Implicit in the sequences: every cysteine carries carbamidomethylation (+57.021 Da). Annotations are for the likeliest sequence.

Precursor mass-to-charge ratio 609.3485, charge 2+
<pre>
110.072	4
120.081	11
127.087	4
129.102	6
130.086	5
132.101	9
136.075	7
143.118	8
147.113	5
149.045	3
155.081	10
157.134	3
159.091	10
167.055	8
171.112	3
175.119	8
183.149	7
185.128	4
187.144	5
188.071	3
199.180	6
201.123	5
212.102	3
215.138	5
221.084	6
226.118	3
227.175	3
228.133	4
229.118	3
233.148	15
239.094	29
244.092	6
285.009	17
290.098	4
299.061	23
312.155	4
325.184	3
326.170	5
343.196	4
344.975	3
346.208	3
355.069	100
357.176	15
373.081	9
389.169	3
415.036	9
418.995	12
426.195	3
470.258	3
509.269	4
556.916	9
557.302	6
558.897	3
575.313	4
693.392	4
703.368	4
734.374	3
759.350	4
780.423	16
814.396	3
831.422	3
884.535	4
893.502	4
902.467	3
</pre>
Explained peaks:
- y(7), 780.423
- a(2), 143.118
- immonium Y, 136.075
- y(1)-H2O, 129.102
- y(1), 147.113
- y(1)-NH3, 130.086
- y(2)-NH3, 201.123
- y(4), 509.269
- y(8), 893.502
- y(6), 693.392
- b(3), 228.133
- b(2), 171.112
- b(4), 325.184
- y(3), 346.208
Proposed peptide: GLGPISAIYQAK
Probability correct: 0.90
Modified residues: none
Formula: C56H92N14O16
Monoisotopic mass: 1216.6816 Da
Error: +0.7 ppm
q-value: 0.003
Peptide ends: one end was not made by the enzyme
Order taken from the database: G1-L2, A7-I8, Q10-A11

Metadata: The sample was digested using trypsin. Instrument: Q Exactive (fragmentation by HCD).